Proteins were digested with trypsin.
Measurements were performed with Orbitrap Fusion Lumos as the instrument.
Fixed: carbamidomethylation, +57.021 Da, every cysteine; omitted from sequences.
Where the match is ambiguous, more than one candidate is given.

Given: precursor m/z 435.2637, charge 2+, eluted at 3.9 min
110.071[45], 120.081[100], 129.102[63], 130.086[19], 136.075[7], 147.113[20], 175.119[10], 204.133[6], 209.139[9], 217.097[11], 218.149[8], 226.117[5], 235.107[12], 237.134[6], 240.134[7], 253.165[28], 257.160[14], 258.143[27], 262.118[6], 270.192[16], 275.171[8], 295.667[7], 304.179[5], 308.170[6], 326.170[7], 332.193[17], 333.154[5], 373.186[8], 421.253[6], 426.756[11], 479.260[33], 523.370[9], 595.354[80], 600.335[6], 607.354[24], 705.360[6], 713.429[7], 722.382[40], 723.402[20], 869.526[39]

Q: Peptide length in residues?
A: Peptide length = 7 residues.

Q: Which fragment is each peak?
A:
147.113,y1
275.171,y2
600.335,y5
270.192,b2
595.354,b5
129.102,y1-H2O
130.086,y1-NH3
257.160,y2-H2O
258.143,y2-NH3
253.165,b2-NH3
326.170,PLD internal

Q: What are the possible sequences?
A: LRPLDQK
Reliability: high, 85%

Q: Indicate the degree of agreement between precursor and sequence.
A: Theoretical m/z = 435.2638, thus error = -0.2 ppm.

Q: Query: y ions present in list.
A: y1, y2 and y5.

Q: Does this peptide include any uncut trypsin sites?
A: No site was missed.